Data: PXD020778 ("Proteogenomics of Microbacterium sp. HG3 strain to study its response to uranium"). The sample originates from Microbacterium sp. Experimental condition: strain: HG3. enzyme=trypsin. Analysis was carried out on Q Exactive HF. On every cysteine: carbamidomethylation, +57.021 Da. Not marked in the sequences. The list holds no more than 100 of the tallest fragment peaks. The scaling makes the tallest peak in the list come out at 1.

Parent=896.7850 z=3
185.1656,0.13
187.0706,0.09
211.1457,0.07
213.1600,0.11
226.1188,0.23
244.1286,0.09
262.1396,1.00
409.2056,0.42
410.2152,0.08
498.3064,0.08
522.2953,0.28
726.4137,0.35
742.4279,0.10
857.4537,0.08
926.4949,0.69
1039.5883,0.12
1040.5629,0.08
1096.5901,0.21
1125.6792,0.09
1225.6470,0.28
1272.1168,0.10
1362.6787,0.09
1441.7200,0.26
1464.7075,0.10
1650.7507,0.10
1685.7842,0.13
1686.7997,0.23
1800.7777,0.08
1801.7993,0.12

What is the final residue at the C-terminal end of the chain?
Lysine [K].

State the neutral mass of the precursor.
2687.333 Da, where the mass equals 3 times (m/z − 1.00728).

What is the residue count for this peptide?
Residues: 23.

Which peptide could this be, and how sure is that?
VLERLDAELGETDEDDRPILFDK
Estimated confidence: 99%
Also possible: n/a

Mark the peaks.
mz,ion
262.1396,y2
409.2056,y3
522.2953,y4
1362.6787,y11
213.1600,b2
498.3064,b4
726.4137,b6
926.4949,b8
1039.5883,b9
1096.5901,b10
1225.6470,b11
1441.7200,b13
1685.7842,b15
1800.7777,b16
244.1286,y2-H2O
185.1656,a2
187.0706,int DA
211.1457,int PI
1686.7997,b15 isotope

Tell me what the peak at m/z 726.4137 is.
The ion observed at m/z 726.4137 is b6. It represents the first 6 residues (VLERLD), charge 1+.

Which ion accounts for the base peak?
Peak m/z 262.1396 -> y2: the last 2 residues (DK), charge 1+.

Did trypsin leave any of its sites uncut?
The number of missed sites is 1: after R4.